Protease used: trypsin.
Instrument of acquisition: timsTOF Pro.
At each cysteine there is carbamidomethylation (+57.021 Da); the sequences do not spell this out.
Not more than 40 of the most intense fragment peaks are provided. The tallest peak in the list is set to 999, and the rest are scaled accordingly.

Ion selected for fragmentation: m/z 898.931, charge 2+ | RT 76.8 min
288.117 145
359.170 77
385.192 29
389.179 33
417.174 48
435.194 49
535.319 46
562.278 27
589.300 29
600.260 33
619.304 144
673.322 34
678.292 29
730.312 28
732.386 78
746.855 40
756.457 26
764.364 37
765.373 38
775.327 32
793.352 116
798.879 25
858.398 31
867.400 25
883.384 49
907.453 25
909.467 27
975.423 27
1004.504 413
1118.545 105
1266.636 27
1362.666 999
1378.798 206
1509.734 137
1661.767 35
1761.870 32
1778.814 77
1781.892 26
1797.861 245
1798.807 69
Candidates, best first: {"EASFPFNPNEEFQIK": 0.99}
Formula: C83H117N19O26
Share of listed intensity explained: 62%
Neutral mass: 1795.847 Da
Residues the ladder does not order: E1-A2, P5-F6, N9-E11, F12-K15
Interpreted peaks: 1362.666 -> y11, 1004.504 -> y8, 288.117 -> b3, 1509.734 -> y12, 793.352 -> b7, 1118.545 -> y9, 359.170 -> internal-PFN, 435.194 -> b4, 417.174 -> b4-H2O, 535.319 -> y4, 746.855 -> y12-NH3++, 673.322 -> y11-NH3++, 775.327 -> b7-H2O, 798.879 -> y13++, 907.453 -> y7